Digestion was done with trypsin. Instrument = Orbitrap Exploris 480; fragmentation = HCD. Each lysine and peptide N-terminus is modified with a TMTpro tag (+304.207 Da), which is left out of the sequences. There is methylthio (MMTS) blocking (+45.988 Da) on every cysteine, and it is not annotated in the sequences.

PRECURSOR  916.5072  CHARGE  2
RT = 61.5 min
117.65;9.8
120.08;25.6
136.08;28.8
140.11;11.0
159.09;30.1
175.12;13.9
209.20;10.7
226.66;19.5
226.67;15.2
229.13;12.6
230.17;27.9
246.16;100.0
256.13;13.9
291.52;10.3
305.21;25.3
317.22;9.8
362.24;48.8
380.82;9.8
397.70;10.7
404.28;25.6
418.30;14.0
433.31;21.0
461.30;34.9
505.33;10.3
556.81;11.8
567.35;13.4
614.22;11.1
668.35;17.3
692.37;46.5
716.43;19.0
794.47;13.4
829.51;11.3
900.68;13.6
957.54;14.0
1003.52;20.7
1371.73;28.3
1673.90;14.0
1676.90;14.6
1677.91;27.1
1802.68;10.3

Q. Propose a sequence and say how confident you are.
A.
* GVPASLPVDFAIDAR: almost certain, 99%

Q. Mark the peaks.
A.
120.08,immonium F
175.12,y1
229.13,y2-NH3
246.16,y2
256.13,PAS internal
305.21,tag ion
362.24,b1
433.31,a2
461.30,b2
692.37,y6
716.43,b5
829.51,b6
1003.52,y9
1371.73,y13

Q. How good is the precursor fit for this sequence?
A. A theoretical m/z of 916.5155 puts the error at -9.1 ppm.

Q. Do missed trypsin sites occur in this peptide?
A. Zero.